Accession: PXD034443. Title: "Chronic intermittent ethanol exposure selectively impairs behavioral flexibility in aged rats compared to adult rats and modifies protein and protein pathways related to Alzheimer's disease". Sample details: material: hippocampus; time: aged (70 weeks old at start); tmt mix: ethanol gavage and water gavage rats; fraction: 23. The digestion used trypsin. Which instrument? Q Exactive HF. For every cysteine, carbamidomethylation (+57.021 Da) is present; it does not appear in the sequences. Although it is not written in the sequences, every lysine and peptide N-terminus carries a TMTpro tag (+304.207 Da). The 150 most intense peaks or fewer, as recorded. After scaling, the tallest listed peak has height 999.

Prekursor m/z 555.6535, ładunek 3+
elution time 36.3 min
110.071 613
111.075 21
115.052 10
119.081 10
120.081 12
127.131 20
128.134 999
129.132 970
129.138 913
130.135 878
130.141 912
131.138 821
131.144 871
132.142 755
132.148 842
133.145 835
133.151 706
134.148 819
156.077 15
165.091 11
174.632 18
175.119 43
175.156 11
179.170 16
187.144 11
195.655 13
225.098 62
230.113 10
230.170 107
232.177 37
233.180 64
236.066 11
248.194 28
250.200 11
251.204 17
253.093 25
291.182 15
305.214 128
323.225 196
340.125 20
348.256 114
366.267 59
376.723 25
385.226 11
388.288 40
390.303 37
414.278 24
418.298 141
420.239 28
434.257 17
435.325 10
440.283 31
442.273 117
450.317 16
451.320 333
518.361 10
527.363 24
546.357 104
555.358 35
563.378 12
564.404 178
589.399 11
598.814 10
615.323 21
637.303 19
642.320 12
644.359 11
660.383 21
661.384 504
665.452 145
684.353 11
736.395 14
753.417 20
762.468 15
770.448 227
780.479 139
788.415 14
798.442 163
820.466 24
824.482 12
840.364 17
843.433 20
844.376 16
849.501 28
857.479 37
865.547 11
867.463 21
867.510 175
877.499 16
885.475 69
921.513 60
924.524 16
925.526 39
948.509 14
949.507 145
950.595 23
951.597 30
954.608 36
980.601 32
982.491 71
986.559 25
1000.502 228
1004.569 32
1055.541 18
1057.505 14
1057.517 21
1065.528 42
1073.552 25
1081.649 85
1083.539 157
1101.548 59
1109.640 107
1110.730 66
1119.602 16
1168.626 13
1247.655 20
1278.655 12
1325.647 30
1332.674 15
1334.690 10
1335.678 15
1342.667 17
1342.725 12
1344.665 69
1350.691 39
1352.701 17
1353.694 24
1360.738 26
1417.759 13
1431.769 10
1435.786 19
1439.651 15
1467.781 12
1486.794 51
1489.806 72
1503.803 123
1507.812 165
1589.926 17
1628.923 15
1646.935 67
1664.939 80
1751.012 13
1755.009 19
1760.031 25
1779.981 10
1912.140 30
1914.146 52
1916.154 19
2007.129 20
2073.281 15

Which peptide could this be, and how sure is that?
IQDHSDTLK
ID confidence: 99%

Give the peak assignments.
110.071: immonium H
111.075: immonium H isotope
127.131: tag reporter
128.134: tag reporter
129.132: tag reporter
129.138: tag reporter
130.135: tag reporter
130.141: tag reporter
131.138: tag reporter
131.144: tag reporter
132.142: tag reporter
132.148: tag reporter
133.145: tag reporter
133.151: tag reporter
134.148: tag reporter
225.098: int. HS
253.093: int. DH
305.214: cleaved tag
340.125: int. DHS
390.303: a1
418.298: b1
434.257: y5²⁺
451.320: y1
518.361: a2
546.357: b2
564.404: y2
598.814: b8-H2O²⁺
615.323: y8-H2O²⁺
644.359: b3-NH3
661.384: b3
665.452: y3
762.468: y4-H2O
770.448: a4
780.479: y4
798.442: b4
849.501: y5-H2O
857.479: a5
867.463: b5-H2O
867.510: y5
885.475: b5
982.491: b6-H2O
986.559: y6-H2O
1000.502: b6
1004.569: y6
1073.552: a7
1083.539: b7-H2O
1101.548: b7
1119.602: y7
1247.655: y8
1664.939: precursor

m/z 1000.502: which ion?
The signal at m/z 1000.502 corresponds to b6, namely the first 6 residues (IQDHSD), charge 1+.

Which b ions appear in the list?
b1, b2, b3, b4, b5, b6 and b7.